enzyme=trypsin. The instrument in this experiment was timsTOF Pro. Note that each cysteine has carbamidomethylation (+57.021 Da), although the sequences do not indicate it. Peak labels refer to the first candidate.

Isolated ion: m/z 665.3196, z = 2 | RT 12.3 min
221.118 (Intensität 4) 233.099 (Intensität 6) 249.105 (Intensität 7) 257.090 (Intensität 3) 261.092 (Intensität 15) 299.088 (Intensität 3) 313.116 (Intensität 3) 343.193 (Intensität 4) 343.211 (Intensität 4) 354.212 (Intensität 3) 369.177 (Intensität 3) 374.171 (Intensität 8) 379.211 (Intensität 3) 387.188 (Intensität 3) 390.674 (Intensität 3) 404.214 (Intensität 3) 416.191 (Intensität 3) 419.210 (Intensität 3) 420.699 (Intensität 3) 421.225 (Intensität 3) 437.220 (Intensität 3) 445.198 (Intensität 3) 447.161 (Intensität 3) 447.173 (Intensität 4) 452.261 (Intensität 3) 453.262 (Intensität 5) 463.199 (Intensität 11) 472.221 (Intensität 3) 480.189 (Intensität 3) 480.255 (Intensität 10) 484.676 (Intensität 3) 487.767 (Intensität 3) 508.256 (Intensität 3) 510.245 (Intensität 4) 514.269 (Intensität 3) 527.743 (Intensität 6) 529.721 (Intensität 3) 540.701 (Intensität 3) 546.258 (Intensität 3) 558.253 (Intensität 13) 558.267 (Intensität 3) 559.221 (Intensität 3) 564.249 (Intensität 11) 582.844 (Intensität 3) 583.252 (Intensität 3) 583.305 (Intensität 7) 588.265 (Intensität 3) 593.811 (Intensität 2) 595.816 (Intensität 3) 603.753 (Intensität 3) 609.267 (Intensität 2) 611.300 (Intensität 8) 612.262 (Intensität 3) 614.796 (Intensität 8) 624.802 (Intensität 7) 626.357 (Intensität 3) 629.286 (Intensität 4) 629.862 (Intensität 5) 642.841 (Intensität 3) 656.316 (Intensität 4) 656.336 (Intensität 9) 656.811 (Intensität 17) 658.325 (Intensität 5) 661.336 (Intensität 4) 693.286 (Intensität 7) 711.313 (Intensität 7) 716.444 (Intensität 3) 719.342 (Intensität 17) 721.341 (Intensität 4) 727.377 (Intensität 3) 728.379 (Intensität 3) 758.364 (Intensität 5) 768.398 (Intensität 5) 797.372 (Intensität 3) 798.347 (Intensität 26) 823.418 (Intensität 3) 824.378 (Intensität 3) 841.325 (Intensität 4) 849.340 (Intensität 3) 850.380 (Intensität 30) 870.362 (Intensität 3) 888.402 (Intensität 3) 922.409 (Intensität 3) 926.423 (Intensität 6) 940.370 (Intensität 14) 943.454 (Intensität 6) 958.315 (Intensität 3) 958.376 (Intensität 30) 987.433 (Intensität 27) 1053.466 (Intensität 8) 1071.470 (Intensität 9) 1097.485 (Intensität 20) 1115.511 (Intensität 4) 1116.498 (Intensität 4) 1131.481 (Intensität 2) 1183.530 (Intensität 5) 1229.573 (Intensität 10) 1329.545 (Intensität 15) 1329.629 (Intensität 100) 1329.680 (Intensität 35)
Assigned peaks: {"y3": 404.214, "y5": 719.342, "y6": 850.380, "y7": 987.433, "y8": 1115.511, "y8^2": 558.253, "y9^2": 614.796, "b3": 343.193, "b4": 480.255, "b5": 611.300, "b6": 797.372, "b7": 926.423, "b8^2": 527.743, "b9": 1183.530, "y3-NH3": 387.188, "y8-H2O": 1097.485, "b6-NH3^2": 390.674, "b9-H2O^2": 583.252, "a4": 452.261, "a5": 583.305, "precursor-H2O^2": 656.316, "precursor-NH3^2": 656.811, "precursor": 1329.629, "int IQH": 379.211, "int MWE": 447.173}
Possible identities:
1. TIQHMWEQEK	0.99
Molecular formula: C58H88N16O18S
Theoretical neutral mass: 1328.6183 Da
Precursor error: +4.8 ppm
Share of listed intensity explained: 43%
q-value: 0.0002
Neutral mass: 1328.625 Da
Order not fixed by the main ion series: none